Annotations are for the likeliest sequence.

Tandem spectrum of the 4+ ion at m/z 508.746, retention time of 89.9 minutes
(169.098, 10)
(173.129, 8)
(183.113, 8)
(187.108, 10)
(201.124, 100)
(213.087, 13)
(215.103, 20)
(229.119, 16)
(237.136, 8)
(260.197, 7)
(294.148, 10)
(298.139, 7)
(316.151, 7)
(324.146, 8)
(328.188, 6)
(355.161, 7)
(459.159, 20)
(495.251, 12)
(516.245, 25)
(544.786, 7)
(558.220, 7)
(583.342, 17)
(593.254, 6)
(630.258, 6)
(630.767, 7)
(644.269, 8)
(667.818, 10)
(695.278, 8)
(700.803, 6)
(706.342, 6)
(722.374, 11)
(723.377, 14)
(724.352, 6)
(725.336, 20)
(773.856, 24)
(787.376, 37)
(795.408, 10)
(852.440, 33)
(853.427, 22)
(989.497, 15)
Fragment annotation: 187.108: a2 | 215.103: b2 | 260.197: y2 | 298.139: int(DIS-H2O) | 316.151: int(DIS) | 328.188: b3 | 495.251: y8++ | 516.245: y13+++ | 544.786: y9++ | 558.220: int(PDMDV) | 583.342: y4 | 667.818: b13++ | 695.278: int(PDMDVH) | 725.336: y12++ | 773.856: y13++ | 795.408: y6 | 852.440: y7 | 989.497: y8
Peptide: VDISAPDMDVHGPDWHLK (confidence 99%)
PTMs: none
Elemental formula: C90H134N24O28S
Calculated monoisotopic mass: 2030.9520 Da
Matched intensity: 42%
Bond coverage: 11 of 17
Protein: AHNAK nucleoprotein (Ahnak, E9Q616)
Position in protein: 4076-4093
Taxon: Mus musculus
Order not fixed by the main ion series: V1-D2, S4-A5, D7-D9, W15-H16, L17-K18

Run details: The sample is from Mus musculus. The protease used was trypsin. Instrument: Orbitrap Exploris 480; fragmentation: HCD.